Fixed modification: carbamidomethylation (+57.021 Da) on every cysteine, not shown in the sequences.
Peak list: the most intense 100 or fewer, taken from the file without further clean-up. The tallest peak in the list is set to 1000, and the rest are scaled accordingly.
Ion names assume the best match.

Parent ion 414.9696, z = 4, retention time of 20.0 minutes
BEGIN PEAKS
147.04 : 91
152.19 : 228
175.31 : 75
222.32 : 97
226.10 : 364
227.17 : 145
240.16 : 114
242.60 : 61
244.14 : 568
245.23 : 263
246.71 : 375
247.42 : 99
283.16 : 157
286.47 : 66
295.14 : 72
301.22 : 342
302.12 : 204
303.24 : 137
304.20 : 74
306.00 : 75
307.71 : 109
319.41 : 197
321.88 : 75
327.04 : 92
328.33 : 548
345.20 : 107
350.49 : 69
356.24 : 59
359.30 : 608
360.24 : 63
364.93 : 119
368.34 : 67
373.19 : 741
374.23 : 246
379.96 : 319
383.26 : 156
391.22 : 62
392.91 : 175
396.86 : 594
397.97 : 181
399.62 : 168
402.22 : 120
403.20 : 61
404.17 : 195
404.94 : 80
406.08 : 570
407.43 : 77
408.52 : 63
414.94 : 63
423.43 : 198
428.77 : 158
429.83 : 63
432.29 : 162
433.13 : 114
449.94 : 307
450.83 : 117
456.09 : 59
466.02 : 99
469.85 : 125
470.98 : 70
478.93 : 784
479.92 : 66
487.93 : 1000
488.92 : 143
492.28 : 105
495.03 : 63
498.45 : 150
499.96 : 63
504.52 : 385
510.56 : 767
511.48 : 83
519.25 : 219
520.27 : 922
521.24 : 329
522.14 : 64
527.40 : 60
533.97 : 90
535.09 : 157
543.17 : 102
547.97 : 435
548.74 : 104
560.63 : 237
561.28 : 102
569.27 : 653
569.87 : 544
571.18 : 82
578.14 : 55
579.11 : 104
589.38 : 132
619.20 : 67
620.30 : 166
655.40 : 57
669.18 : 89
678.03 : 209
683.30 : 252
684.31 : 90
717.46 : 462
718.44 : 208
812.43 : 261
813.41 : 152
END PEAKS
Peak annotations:
ion	m/z
y1	147.04
b2-H2O	226.10
b2	244.14
y2	303.24
a3	345.20
b3-NH3	356.24
y6^2+	359.30
b3	373.19
b3 isotope	374.23
y9^3+	379.96
y7^2+	423.43
y3	432.29
y8^2+	487.93
a4	492.28
b12^3+	504.52
y4	519.25
b4	520.27
b4 isotope	521.24
y9^2+	569.27
y5	620.30
b11^2+	678.03
b5	683.30
b5 isotope	684.31
y6	717.46
y6 isotope	718.44
b6	812.43
b6 isotope	813.41
Best hit: SREFYEKPTSERK
Estimated confidence: 0.99
Close rivals: nothing close
Elemental formula: C72H113N21O24
Calculated mass: 1655.8267 Da
Precursor error: +13.6 ppm
Matched intensity: 43%
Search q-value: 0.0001
Stretches of unproven order: S1-R2

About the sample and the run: Recorded for this sample: organism: Azotobacter chroococcum; strain: NCIMB 8003; material: cells. Protease used: trypsin. Precursors were fragmented using CID; instrument: Orbitrap Fusion. Low-resolution MS/MS; allow 0.5 m/z on fragment masses.